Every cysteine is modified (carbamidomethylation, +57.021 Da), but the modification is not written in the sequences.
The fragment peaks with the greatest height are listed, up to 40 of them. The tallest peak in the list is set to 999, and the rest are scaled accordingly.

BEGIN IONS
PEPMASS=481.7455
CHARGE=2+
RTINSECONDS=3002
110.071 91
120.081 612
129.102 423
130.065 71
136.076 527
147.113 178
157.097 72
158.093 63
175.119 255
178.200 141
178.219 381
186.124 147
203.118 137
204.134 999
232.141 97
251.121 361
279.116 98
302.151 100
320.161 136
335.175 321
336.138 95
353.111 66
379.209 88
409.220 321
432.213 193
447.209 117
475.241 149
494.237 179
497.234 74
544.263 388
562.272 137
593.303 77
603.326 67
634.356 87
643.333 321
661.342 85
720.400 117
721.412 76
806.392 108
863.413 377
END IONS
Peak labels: 129.10 (a2); 136.08 (immonium Y); 157.10 (b2); 158.09 (y1-NH3); 175.12 (y1); 232.14 (y2); 302.15 (b3-H2O); 320.16 (b3); 432.21 (y8++); 475.24 (y4); 544.26 (y5); 643.33 (y6); 806.39 (y7); 863.41 (y8)
Candidate: VGYVS(-h2o)GWGR, high, 90%
Modified residues: dehydration on S5
Formula: C45H63N13O11
Monoisotopic mass: 961.4770 Da
Bonds covered: 7 of 8
Order taken from the database: G6-W7

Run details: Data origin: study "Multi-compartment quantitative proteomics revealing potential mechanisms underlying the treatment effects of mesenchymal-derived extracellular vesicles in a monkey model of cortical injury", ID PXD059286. Organism(s): Macaca mulatta. The sample: material: depleted plasma; health: cortical injury of primary motor cortex; time: 14 days after injury (before second infusion). Proteins were proteolysed with trypsin. Instrument = Orbitrap Fusion Lumos; fragmentation = HCD.